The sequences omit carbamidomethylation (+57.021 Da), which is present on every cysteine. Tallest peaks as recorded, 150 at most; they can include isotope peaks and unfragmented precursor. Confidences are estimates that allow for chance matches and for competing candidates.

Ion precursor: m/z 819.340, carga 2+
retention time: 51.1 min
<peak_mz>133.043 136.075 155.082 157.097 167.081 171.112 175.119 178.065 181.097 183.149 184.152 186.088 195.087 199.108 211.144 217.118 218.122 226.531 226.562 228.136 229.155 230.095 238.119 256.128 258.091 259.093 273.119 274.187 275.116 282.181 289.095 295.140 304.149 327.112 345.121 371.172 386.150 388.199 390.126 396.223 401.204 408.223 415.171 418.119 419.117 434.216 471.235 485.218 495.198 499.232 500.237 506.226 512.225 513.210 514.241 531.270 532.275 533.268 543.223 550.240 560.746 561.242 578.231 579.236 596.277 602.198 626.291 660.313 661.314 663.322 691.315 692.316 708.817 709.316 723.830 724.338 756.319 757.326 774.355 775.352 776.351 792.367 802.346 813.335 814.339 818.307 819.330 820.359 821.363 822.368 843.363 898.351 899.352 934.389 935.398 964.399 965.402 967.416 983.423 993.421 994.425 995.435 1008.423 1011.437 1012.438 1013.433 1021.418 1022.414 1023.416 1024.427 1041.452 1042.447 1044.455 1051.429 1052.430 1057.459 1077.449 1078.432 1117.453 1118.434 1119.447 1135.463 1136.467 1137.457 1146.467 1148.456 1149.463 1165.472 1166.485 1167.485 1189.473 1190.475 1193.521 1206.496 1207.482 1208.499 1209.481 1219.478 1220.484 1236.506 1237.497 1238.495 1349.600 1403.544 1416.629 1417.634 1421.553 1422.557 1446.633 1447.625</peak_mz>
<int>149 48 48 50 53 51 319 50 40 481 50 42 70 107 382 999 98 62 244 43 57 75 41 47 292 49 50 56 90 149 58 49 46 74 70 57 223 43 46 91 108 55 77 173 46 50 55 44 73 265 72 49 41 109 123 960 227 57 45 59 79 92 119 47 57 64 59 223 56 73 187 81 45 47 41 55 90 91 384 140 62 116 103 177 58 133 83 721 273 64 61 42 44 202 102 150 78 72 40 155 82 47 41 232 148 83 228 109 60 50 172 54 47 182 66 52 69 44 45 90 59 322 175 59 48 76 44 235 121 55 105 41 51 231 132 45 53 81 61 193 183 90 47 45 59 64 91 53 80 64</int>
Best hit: HGGYYLEPCCPSPT
Certainty: 0.99
Modified residues: only the fixed ones
Chemical formula: C71H100N18O23S2
Bond coverage: 8 of 13
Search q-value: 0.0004
Taxon: Fervidobacterium changbaicum
Neutral mass: 1636.665 Da
Peptide ends: one end was not made by the enzyme
Residues the ladder does not order: H1-G2, G3-Y4, E7-C9, P13-T14
Interpreted peaks:
217.118: y2
304.149: y3
401.204: y4
561.242: y5
195.087: b2
415.171: b4
578.231: b5
691.315: b6
1077.449: b9
1421.553: b12
199.108: y2-H2O
543.223: y5-H2O
802.346: b7-H2O
1219.478: b10-H2O
1403.544: b12-H2O
550.240: a5
663.322: a6
133.043: imm. C(cam)
136.075: imm. Y
218.122: y2 isotope
579.236: b5 isotope
692.316: b6 isotope
1220.484: b10-H2O isotope
1422.557: b12 isotope

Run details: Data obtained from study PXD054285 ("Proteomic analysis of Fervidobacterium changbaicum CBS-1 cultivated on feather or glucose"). Organism of origin: Fervidobacterium changbaicum. Recorded for this sample: strain: CBS-1; genome: CP026721. The protein sample was treated with trypsin for digestion. The instrument in this experiment was Orbitrap Exploris 480.